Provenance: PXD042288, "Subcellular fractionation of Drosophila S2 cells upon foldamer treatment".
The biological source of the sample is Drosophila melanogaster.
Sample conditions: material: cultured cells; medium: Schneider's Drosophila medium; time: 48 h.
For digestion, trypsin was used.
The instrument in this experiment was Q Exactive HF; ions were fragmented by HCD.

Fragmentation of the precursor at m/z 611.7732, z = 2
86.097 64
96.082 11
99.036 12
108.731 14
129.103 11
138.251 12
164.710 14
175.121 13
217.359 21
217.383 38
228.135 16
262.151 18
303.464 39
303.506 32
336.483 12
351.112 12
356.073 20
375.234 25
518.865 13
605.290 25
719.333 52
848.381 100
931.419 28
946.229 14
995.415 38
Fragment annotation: 175.121 -> y1 +R, 262.151 -> y2 +S, 375.234 -> y3 +I, 605.290 -> y5 +DD, 719.333 -> y6 +N, 848.381 -> y7 +E, 995.415 -> y8 +M(ox), 228.135 -> b2 +IN, 931.419 -> y8-CH4SO, 86.097 -> imm(L/I)
Leading candidate: INM(ox)ENDDISR (prob. 99%)
Elemental formula: C47H79N15O21S; Bond coverage: 7 of 9; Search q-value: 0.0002; Measured neutral mass: 1221.532 Da; Order not fixed by the main ion series: I1-N2